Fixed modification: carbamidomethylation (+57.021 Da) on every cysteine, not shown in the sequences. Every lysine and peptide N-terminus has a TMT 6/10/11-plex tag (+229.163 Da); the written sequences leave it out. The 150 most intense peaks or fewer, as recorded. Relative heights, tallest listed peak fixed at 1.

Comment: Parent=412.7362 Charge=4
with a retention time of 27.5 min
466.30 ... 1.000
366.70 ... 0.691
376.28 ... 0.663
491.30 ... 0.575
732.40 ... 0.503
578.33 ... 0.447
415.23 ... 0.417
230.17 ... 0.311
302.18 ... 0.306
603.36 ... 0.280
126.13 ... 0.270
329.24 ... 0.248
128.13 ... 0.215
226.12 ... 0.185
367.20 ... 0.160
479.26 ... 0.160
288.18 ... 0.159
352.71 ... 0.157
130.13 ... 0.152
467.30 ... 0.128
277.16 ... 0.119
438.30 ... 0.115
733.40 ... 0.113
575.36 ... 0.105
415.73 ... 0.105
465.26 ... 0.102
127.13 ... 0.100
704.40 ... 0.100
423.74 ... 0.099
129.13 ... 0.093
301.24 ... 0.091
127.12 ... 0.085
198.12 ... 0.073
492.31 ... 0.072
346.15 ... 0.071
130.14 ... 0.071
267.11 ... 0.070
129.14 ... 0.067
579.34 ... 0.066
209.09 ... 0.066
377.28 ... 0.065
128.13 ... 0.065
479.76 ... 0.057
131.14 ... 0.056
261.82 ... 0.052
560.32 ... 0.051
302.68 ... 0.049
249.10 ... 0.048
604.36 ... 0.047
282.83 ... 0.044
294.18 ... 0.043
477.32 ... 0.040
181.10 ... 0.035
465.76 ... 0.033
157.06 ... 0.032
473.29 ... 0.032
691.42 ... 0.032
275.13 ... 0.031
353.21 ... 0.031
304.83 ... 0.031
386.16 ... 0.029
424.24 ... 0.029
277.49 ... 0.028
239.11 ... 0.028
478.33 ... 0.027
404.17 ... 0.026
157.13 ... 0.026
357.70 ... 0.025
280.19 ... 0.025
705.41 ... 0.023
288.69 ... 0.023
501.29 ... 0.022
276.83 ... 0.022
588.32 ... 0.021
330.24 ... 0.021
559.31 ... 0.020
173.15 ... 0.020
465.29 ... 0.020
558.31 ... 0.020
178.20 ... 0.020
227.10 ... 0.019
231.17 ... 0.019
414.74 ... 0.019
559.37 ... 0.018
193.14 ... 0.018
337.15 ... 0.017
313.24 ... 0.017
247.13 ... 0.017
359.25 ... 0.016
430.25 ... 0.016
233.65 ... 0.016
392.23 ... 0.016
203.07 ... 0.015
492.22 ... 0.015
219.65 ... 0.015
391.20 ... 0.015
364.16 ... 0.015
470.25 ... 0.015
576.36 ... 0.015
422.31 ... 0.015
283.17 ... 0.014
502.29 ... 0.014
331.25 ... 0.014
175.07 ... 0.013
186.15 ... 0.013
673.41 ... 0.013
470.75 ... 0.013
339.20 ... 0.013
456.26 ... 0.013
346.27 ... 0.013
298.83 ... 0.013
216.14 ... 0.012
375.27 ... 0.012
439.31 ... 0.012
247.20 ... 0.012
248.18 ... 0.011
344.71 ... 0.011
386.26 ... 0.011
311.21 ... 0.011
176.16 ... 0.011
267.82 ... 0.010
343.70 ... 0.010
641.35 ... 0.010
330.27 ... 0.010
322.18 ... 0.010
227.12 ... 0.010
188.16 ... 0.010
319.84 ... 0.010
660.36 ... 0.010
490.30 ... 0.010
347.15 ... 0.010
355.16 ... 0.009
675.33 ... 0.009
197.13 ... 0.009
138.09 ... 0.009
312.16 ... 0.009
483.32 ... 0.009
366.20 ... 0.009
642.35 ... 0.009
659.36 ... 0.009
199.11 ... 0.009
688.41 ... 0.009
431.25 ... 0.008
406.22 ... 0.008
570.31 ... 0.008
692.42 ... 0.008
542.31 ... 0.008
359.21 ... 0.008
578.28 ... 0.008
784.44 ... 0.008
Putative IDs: {"VHHEPQLSDK": "99%"}
Chemical formula: C67[13C]8H120N18[15N]2O21 | Mass error: +0.7 ppm | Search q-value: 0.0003 | Organism: Mus musculus | Residues the ladder does not order: none
Ions assigned: 376.28 = y1, 491.30 = y2, 578.33 = y3, 691.42 = y4, 329.24 = b1, 466.30 = b2, 233.65 = b2++, 603.36 = b3, 302.18 = b3++, 732.40 = b4, 366.70 = b4++, 415.23 = b5++, 277.16 = b5+++, 479.26 = b6++, 319.84 = b6+++, 359.25 = y1-NH3, 473.29 = y2-H2O, 560.32 = y3-H2O, 673.41 = y4-H2O, 357.70 = b4-H2O++, 406.22 = b5-H2O++, 470.25 = b6-H2O++, 470.75 = b6-NH3++, 570.31 = b8-H2O++, 301.24 = a1, 438.30 = a2, 575.36 = a3, 704.40 = a4, 175.07 = internal SD-CO, 198.12 = internal PQ-CO, 199.11 = internal EP-CO, 203.07 = internal SD, 209.09 = internal EP-H2O, 226.12 = internal PQ, 227.10 = internal EP, 239.11 = internal HE-CO, 247.13 = internal HH-CO, 249.10 = internal HE-H2O, 267.11 = internal HE, 275.13 = internal HH, 337.15 = internal EPQ-H2O, 339.20 = internal PQL, 346.15 = internal HEP-H2O, 355.16 = internal EPQ, 364.16 = internal HEP, 386.16 = internal HHE-H2O, 404.17 = internal HHE, 492.22 = internal HEPQ, 230.17 = whole tag, 126.13 = reporter ion, 127.12 = reporter ion, 127.13 = reporter ion, 128.13 = reporter ion, 128.13 = reporter ion, 129.13 = reporter ion, 129.14 = reporter ion, 130.13 = reporter ion, 130.14 = reporter ion, 131.14 = reporter ion, 227.12 = internal PQ isotope, 231.17 = whole tag isotope, 277.49 = b5+++ isotope, 302.68 = b3++ isotope, 330.24 = b1 isotope, 347.15 = internal HEP-H2O isotope, 367.20 = b4++ isotope, 377.28 = y1 isotope, 415.73 = b5++ isotope, 439.31 = a2 isotope, 467.30 = b2 isotope, 479.76 = b6++ isotope, 492.31 = y2 isotope, 576.36 = a3 isotope, 579.34 = y3 isotope, 604.36 = b3 isotope, 692.42 = y4 isotope, 705.41 = a4 isotope, 733.40 = b4 isotope

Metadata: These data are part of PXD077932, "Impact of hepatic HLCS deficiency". The sample was taken from Mus musculus. The peptides come from proteins digested with trypsin. These are HCD spectra acquired on Orbitrap Fusion Lumos.